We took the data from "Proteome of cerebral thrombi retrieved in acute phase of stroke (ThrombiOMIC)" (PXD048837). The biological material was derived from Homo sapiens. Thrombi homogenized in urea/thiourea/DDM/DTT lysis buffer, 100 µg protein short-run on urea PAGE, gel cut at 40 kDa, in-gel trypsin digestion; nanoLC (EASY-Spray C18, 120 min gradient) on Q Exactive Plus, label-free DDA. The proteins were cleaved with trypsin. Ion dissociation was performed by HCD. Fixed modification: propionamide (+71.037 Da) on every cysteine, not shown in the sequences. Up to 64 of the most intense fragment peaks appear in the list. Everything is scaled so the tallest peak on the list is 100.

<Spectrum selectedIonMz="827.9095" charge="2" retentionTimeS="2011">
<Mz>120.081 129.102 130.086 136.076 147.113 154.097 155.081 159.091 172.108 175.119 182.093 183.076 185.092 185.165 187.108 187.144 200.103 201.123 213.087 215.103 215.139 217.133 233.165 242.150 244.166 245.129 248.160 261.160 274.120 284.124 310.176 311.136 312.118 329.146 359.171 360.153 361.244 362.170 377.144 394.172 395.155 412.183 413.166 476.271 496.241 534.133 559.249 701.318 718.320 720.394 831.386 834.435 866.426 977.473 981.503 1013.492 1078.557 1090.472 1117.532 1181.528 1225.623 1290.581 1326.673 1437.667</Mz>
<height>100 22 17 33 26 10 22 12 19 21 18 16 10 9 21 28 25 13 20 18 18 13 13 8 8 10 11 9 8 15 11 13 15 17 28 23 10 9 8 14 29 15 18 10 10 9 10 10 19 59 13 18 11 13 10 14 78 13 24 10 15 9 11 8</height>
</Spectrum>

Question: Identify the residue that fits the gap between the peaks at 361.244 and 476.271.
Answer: The observed gap, 115.027, agrees with the residue mass of aspartate (D), 115.027.

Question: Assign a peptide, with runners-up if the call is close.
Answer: {"QAETFPFNPFDLTK": "near certain, 99%"}

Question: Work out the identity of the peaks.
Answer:
120.081: F immonium
1078.557: y9
720.394: y6
187.144: int. LT-CO
359.171: int. PFN
147.113: y1
200.103: b2
360.153: int. PFD
129.102: y1-H2O
718.320: int. PFNPFD
172.108: a2
215.139: int. LT
413.166: b4-NH3
182.093: b2-H2O
834.435: y7
329.146: b3
130.086: y1-NH3
183.076: b2-NH3
412.183: b4-H2O
1225.623: y10
312.118: b3-NH3
311.136: b3-H2O
217.133: int. FP-CO
248.160: y2
1326.673: y11
559.249: b5-H2O
245.129: int. FP
361.244: y3
981.503: y8
476.271: y4

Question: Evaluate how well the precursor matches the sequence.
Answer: Calculated m/z: 827.9092; error: +0.3 ppm.